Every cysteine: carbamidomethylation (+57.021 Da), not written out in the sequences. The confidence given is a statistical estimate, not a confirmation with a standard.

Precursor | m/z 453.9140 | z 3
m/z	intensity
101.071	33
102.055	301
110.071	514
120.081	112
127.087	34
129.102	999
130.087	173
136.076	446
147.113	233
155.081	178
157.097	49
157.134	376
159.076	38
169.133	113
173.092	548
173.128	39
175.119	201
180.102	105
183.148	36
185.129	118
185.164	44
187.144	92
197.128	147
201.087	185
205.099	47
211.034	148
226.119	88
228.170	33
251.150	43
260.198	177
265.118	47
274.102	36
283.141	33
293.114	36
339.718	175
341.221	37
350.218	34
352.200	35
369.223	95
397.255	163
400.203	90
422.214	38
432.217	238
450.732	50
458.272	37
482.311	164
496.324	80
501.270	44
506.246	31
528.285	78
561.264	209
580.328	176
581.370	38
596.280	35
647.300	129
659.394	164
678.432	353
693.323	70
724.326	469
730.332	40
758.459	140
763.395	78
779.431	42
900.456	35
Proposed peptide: AETGDKVYVHLK
Certainty: 0.99
Competing matches: none
Mods: none
Calculated monoisotopic mass: 1358.7194 Da
Mass error: +0.6 ppm
Matched intensity: 48%
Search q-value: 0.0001
Taxon: Homo sapiens
Peak annotations:
101.071	33	n/a
102.055	301	imm(E)
110.071	514	imm(H)
120.081	112	n/a
127.087	34	n/a
129.102	999	y1-H2O
130.087	173	y1-NH3
136.076	446	imm(Y)
147.113	233	y1
155.081	178	n/a
157.097	49	n/a
157.134	376	n/a
159.076	38	n/a
169.133	113	n/a
173.092	548	a2
173.128	39	n/a
175.119	201	n/a
180.102	105	n/a
183.148	36	n/a
185.129	118	n/a
185.164	44	n/a
187.144	92	n/a
197.128	147	n/a
201.087	185	b2
205.099	47	n/a
211.034	148	n/a
226.119	88	n/a
228.170	33	n/a
251.150	43	n/a
260.198	177	y2
265.118	47	n/a
274.102	36	internal-TGD
283.141	33	n/a
293.114	36	n/a
339.718	175	n/a
341.221	37	n/a
350.218	34	internal-VHL
352.200	35	n/a
369.223	95	n/a
397.255	163	y3
400.203	90	n/a
422.214	38	n/a
432.217	238	n/a
450.732	50	n/a
458.272	37	n/a
482.311	164	n/a
496.324	80	y4
501.270	44	n/a
506.246	31	n/a
528.285	78	n/a
561.264	209	n/a
580.328	176	y10++
581.370	38	n/a
596.280	35	n/a
647.300	129	n/a
659.394	164	y5
678.432	353	n/a
693.323	70	n/a
724.326	469	n/a
730.332	40	n/a
758.459	140	y6
763.395	78	n/a
779.431	42	n/a
900.456	35	n/a

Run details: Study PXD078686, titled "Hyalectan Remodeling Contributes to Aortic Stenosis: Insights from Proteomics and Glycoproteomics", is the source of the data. This sample is of Homo sapiens origin. Experimental condition: material: aortic valve leaflet; extract: 4 M guanidine hydrochloride extract (core matrisome), deglycosylated. Proteins were cut into peptides with trypsin. Fragmentation: HCD; instrument: Q Exactive HF.